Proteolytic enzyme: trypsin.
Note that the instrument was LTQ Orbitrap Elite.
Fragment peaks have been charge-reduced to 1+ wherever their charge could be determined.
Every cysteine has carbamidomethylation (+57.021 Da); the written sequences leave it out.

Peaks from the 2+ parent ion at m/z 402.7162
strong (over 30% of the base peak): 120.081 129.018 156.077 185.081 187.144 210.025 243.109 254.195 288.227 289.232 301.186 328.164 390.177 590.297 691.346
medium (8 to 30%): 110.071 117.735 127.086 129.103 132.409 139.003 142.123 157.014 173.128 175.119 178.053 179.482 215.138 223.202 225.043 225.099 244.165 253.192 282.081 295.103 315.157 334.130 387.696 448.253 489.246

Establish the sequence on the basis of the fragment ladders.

The neutral mass is 803.418 Da for the 2+ precursor at m/z 402.7162.

Start at 19.018 (water plus a proton) and follow the y series from the C-terminus:
y1 156.077: +137.059 = H
y2 243.109: +87.032 = S
y3 390.177: +147.068 = F
y4 489.246: +99.069 = V
y5 590.297: +101.051 = T
y6 691.346: +101.049 = T
Between the last y ion and the whole peptide (MH+): 113.08 = L/I

Peptide match ITTVFSH; calc. mass 803.418 Da. The masses do not tell L from I, so that choice is not read from the ladders.

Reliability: very high, 99%
Assigned peaks:
y1+	156.077
y2+	243.109
y3+	390.177
y4+	489.246
y5+	590.297
y6+	691.346
b2+	215.138
y2-H2O+	225.099
a2+	187.144
imm(H)	110.071
imm(F)	120.081